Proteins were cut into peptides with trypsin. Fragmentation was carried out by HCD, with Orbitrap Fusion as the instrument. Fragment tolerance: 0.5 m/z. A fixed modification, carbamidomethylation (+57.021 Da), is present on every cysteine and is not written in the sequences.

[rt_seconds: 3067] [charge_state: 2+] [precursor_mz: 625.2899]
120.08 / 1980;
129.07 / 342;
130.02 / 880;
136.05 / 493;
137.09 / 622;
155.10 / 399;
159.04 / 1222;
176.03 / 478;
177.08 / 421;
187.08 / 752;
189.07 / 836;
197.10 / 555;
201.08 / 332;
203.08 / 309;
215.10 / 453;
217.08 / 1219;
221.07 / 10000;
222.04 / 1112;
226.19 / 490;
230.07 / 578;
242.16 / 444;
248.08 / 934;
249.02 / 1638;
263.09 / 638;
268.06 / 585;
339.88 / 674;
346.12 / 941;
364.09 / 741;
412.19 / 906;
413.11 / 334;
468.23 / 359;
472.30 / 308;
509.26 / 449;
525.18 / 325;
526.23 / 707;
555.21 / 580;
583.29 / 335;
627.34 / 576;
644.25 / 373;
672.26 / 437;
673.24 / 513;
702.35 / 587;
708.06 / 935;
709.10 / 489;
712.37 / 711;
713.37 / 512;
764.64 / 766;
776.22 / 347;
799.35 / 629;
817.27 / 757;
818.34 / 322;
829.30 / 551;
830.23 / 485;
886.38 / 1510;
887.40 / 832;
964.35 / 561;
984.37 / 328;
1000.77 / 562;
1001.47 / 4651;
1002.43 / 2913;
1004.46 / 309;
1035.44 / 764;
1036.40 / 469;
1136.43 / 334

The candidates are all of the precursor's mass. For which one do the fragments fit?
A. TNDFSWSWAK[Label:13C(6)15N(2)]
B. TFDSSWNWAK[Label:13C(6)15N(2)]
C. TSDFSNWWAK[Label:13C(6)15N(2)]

Select B (TFDSSWNWAK[Label:13C(6)15N(2)]). The matched b and y ions number 3 for A, 10 for B and 6 for C.

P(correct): 99%
Ions assigned: y1 at 155.10, y2 at 226.19, y3 at 412.19, y4 at 526.23, y5 at 712.37, y6 at 799.35, y7 at 886.38, y8 at 1001.47, b2 at 249.02, b3 at 364.09, y1-H2O at 137.09, y4-NH3 at 509.26, y8-NH3 at 984.37, b3-H2O at 346.12, a2 at 221.07, imm(F) at 120.08, imm(W) at 159.04, y3 M+1 at 413.11, y7 M+1 at 887.40, y8 M+1 at 1002.43